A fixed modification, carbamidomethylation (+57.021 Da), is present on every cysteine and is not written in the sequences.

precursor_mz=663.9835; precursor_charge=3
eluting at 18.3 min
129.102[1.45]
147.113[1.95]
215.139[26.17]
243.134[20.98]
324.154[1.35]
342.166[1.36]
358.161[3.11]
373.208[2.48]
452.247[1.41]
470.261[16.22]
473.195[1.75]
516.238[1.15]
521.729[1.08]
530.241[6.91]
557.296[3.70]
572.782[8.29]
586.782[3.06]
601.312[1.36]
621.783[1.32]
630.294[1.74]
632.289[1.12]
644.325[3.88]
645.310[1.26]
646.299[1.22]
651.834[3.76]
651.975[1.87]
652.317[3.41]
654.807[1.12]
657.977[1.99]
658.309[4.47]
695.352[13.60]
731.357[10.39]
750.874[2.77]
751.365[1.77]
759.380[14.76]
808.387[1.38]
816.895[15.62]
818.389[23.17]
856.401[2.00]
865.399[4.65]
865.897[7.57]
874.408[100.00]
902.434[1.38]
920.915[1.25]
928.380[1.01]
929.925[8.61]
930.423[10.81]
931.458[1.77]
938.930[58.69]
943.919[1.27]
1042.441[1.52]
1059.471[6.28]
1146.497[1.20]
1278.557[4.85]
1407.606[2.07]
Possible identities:
- IEDDQSTRNISSSSPPEK (firm)
PTMs: none
Formula: C80H132N24O35
Calculated mass: 1988.9287 Da
Precursor mass error: -0.0 ppm
Explained intensity: 90%
Backbone bonds with an ion: 15 of 17
Neutral mass: 1988.929 Da
Residues the ladder does not order: R8-N9, P16-E17
Marked peaks: 147.113 y1, 373.208 y3, 470.261 y4, 557.296 y5, 644.325 y6, 731.357 y7, 818.389 y8, 601.312 y11++, 651.834 y12++, 695.352 y13++, 759.380 y14++, 816.895 y15++, 874.408 y16++, 938.930 y17++, 243.134 b2, 358.161 b3, 1059.471 b9, 530.241 b9++, 586.782 b10++, 630.294 b11++, 129.102 y1-H2O, 452.247 y4-H2O, 750.874 y14-NH3++, 808.387 y15-NH3++, 865.399 y16-H2O++, 865.897 y16-NH3++, 929.925 y17-H2O++, 930.423 y17-NH3++, 1042.441 b9-NH3, 521.729 b9-NH3++, 621.783 b11-NH3++, 215.139 a2, 657.977 parent-H2O+++, 658.309 parent-NH3+++, 324.154 PPE internal

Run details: Recorded for this sample: run type: standard. Ions fragmented via HCD. Origin: chemical peptide synthesis.